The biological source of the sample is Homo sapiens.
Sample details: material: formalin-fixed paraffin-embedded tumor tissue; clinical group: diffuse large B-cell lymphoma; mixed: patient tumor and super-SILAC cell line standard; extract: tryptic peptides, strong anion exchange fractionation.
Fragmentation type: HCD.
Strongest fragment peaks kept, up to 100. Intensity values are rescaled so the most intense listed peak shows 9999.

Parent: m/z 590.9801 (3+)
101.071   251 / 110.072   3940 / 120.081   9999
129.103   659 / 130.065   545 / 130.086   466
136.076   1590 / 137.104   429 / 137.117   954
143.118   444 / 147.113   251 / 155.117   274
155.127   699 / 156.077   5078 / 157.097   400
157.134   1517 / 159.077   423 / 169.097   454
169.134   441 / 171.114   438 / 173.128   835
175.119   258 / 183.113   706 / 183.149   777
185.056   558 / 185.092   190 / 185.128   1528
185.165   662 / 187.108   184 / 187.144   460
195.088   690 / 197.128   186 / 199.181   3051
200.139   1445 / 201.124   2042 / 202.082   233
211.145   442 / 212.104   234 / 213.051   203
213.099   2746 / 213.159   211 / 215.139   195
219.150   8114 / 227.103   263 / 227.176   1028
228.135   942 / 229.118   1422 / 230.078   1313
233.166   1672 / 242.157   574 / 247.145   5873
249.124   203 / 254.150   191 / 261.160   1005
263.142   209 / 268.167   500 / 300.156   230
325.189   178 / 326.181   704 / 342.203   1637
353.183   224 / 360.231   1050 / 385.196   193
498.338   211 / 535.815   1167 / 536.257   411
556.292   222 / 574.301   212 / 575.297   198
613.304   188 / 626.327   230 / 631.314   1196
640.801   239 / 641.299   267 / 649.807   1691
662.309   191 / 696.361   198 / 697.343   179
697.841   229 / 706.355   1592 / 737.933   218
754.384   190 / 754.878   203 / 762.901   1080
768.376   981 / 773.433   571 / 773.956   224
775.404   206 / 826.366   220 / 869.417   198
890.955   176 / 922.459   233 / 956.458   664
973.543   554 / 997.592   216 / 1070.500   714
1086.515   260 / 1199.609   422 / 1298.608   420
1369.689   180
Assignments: 110.072 imm. H; 120.081 imm. F; 143.118 int. LG-CO; 156.077 y(1); 159.077 int. GT; 171.114 int. LG; 195.088 y(2)-H2O; 199.181 int. LI-CO; 200.139 int. LN-CO; 201.124 int. ID-CO; 202.082 int. NS; 213.099 y(2); 219.150 a(2); 227.176 int. LI; 228.135 int. LN; 229.118 int. ID; 233.166 int. FL-CO; 247.145 b(2); 249.124 int. TF; 261.160 int. FL; 326.181 y(3); 342.203 int. LID; 360.231 b(3); 556.292 y(5)-H2O; 574.301 y(5); 613.304 y(6)-H2O; 631.314 y(6); 640.801 y(12)-H2O 2+; 641.299 y(12)-NH3 2+; 649.807 y(12) 2+; 697.343 y(13)-H2O 2+; 697.841 y(13)-NH3 2+; 706.355 y(13) 2+; 754.384 y(14)-NH3 2+; 762.901 y(14) 2+; 768.376 y(7); 869.417 y(8); 956.458 y(9); 1070.500 y(10); 1298.608 y(12)
Best match: VFLIDLNSTHGTFLGH
ID confidence: confident
Monoisotopic mass: 1769.9101 Da
Mass error: +4.7 ppm
Share of listed intensity explained: 71%
Organism: Homo sapiens
Neutral mass: 1769.918 Da
Residues whose order the peaks leave open: V1-F2, D5-L6, T12-F13